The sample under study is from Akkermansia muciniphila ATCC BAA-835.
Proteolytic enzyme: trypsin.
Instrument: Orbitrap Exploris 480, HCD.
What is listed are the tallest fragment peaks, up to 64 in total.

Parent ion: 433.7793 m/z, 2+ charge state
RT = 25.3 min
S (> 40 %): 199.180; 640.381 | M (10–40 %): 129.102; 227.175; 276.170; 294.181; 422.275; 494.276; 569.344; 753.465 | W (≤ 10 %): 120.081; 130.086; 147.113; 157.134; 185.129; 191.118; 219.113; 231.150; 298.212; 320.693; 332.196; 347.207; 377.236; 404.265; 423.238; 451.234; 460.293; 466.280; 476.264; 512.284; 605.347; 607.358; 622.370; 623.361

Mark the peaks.
147.113: y1+ +K, 294.181: y2+ +F, 422.275: y3+ +K, 569.344: y4+ +F, 640.381: y5+ +A, 320.693: y5++, 753.465: y6+ +I, 377.236: y6++, 227.175: b2+ +II, 298.212: b3+ +A, 129.102: y1-H2O+, 130.086: y1-NH3+, 276.170: y2-H2O+, 404.265: y3-H2O+, 623.361: y5-NH3+, 199.180: a2+, 157.134: int IA-CO, 185.129: int IA, 191.118: int AF-CO, 219.113: int AF, 332.196: int IAF, 347.207: int AFK, 423.238: int FKF, 460.293: int IAFK, 494.276: int AFKF, 120.081: Imm-F

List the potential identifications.
IIAFKFK (confidence 99%)

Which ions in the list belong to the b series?
b2 and b3.

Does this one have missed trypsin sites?
Yes: after K5 (1 in all).

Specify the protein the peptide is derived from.
Large ribosomal subunit protein bL21 (rplU, B2UNV2), residues 74 to 80.

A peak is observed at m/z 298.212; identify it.
The peak at m/z 298.212 is b3+: the first 3 residues (IIA), charge 1+.